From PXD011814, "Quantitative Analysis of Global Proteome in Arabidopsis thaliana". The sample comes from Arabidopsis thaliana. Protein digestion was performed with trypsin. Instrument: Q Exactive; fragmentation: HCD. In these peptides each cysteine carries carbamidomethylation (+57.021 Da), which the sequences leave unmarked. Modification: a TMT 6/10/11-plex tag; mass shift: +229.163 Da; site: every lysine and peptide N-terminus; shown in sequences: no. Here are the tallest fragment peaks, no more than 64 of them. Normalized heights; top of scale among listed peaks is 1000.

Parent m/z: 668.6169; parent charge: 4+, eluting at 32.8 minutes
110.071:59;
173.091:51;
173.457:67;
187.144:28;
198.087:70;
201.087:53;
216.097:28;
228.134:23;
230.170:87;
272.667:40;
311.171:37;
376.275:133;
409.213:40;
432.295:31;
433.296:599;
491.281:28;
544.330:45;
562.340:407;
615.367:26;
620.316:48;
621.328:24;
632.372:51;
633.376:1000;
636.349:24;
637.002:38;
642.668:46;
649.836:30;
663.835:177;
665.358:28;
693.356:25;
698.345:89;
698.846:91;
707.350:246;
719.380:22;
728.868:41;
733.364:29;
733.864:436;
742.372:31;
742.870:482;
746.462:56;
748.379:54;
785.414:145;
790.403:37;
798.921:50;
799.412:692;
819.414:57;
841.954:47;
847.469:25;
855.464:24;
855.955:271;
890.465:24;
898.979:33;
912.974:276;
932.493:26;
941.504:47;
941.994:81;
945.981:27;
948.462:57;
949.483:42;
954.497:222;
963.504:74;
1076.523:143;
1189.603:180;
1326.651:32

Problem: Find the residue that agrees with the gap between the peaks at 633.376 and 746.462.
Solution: The gap equals 113.086 and corresponds to leucine or isoleucine (L/I), which has a residue mass of 113.084.

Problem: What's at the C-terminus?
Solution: Lysine, written K.

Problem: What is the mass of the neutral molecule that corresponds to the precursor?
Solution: Computed: 2670.438 Da. Method: (m/z − 1.00728) × 4.

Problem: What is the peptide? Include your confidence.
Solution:
1) FNEQAEQIHSAIINTIAEGK, probability 99%

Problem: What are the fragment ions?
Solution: 633.376 -> y4; 799.412 -> b12^2; 433.296 -> y2; 742.870 -> b11^2; 733.864 -> b11-18^2; 562.340 -> y3; 912.974 -> b14^2; 855.955 -> b13^2; 707.350 -> b10^2; 954.497 -> b15-18^2; 1189.603 -> b8; 663.835 -> b9^2; 1076.523 -> b7; 376.275 -> y1; 698.846 -> b10-18^2 isotope; 698.345 -> b10-18^2; 230.170 -> whole tag; 963.504 -> b15^2; 198.087 -> int NT-18; 110.071 -> imm H; 948.462 -> b6; 819.414 -> b5; 746.462 -> y5; 748.379 -> b4; 201.087 -> int AE; 173.091 -> int AE-28; 544.330 -> y3-18; 272.667 -> y3-18^2; 790.403 -> b12-18^2; 1326.651 -> b9; 216.097 -> int NT; 491.281 -> b2; 615.367 -> y4-18; 228.134 -> int IN

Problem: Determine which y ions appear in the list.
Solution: y1, y2, y3, y4 and y5.

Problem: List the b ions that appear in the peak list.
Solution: b2, b4, b5, b6, b7, b8, b9, b10, b11, b12, b13, b14 and b15.

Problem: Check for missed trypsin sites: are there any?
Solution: No, none.

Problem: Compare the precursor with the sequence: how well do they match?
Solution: Taking 668.6168 as the calculated m/z, the error equals +0.1 ppm.